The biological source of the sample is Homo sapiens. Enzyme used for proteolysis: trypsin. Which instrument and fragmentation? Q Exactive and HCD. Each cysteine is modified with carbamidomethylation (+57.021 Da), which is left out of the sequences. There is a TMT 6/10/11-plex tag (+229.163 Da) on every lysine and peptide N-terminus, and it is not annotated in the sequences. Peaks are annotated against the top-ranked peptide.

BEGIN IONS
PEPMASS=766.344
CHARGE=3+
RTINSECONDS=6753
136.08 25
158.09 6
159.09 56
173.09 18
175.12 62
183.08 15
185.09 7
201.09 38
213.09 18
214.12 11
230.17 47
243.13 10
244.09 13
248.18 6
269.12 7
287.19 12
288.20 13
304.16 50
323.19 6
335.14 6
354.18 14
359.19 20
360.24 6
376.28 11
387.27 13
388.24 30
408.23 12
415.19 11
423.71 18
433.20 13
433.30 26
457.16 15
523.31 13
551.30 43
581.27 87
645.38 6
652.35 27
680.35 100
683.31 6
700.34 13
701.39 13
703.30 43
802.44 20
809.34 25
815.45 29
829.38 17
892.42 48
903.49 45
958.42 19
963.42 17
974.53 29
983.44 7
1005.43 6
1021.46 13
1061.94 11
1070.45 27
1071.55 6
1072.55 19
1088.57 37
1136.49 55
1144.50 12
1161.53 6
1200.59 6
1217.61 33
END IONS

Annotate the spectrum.
136.08 Y immonium | 158.09 y1-NH3 | 159.09 W immonium | 175.12 y1 | 185.09 int(PD-CO) | 213.09 int(PD) | 230.17 tag ion | 287.19 b1 | 304.16 y2 | 359.19 y5²⁺ | 360.24 a2 | 388.24 b2 | 415.19 y3-H2O | 423.71 y6²⁺ | 433.20 y3 | 457.16 int(PDED) | 523.31 a3 | 551.30 b3 | 581.27 y8²⁺ | 652.35 a4 | 680.35 b4 | 700.34 y5-NH3 | 703.30 y10²⁺ | 809.34 y12²⁺ | 829.38 y6-NH3 | 892.42 b6 | 958.42 y7-NH3 | 1021.46 b7 | 1136.49 b8 | 1144.50 y8-NH3 | 1161.53 y8

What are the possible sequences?
#1 GTYEPDEDWEEQREER (99%)

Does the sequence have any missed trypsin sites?
No cut occurred after R13, so the count is 1.

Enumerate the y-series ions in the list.
y1, y2, y3, y5, y6, y8, y10 and y12.